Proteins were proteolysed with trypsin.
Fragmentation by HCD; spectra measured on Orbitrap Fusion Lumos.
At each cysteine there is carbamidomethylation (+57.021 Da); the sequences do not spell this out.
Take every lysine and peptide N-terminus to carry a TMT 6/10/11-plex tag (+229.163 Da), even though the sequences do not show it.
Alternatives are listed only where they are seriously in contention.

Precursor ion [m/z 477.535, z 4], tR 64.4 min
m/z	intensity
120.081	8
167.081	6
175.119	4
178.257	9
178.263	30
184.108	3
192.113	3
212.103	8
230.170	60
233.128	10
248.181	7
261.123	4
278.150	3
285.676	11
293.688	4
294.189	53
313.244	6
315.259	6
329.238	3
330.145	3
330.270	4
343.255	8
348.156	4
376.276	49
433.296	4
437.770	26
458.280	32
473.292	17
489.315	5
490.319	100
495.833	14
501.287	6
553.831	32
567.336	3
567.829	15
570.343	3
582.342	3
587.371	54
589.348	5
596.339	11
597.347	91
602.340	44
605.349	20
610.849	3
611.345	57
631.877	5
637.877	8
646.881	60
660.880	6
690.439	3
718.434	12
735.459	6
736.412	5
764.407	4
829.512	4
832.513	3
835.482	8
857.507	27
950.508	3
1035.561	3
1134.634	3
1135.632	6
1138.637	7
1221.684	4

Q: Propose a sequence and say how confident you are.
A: {"LDFLRPYSVPNK": "99%"}

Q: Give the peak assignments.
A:
120.081: F immonium
184.108: internal-PN-CO
212.103: internal-PN
230.170: whole tag
233.128: internal-PY-CO
261.123: internal-PY
285.676: y3-NH3++
294.189: y3++
315.259: a1
330.145: internal-PYS-H2O
343.255: b1
348.156: internal-PYS
376.276: y1
437.770: b5++
458.280: b2
473.292: y2-NH3
490.319: y2
567.829: b7++
570.343: y3-NH3
587.371: y3
602.340: b8-H2O++
605.349: b3
611.345: b8++
660.880: b9++
690.439: a4
718.434: b4
857.507: b5-NH3
1221.684: b8